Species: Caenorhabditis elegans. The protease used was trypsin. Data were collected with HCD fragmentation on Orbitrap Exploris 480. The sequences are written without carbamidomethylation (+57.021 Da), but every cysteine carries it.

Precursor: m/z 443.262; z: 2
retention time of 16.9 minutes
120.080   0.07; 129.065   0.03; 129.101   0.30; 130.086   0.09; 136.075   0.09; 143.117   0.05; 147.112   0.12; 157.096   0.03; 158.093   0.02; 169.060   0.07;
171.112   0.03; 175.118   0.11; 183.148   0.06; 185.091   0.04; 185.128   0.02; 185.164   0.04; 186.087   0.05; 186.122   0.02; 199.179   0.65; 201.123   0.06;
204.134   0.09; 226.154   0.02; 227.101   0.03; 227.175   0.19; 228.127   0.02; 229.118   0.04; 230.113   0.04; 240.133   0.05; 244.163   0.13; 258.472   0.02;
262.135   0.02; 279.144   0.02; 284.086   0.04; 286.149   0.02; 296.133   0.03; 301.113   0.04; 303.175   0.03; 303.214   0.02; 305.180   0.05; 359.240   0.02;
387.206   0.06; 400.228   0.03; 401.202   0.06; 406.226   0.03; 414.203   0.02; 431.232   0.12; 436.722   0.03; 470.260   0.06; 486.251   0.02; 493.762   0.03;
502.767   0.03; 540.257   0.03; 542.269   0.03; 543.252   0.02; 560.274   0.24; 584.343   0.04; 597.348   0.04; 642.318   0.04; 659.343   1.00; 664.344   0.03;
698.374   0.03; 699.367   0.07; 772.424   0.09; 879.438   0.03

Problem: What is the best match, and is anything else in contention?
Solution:
1. LIVEQQR (near certain, 99%)

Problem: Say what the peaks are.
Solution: 659.343 [y5] | 199.179 [a2] | 560.274 [y4] | 227.175 [b2] | 431.232 [y3] | 175.118 [y1] | 772.424 [y6] | 470.260 [int IVEQ] | 201.123 [int VE-CO] | 229.118 [int VE] | 642.318 [y5-NH3] | 303.175 [y2] | 542.269 [y4-H2O] | 414.203 [y3-NH3] | 158.093 [y1-NH3] | 286.149 [y2-NH3] | 543.252 [y4-NH3]

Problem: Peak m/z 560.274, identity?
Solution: The peak at m/z 560.274 is the ion y4, which here means the last 4 residues (EQQR), charge 1+.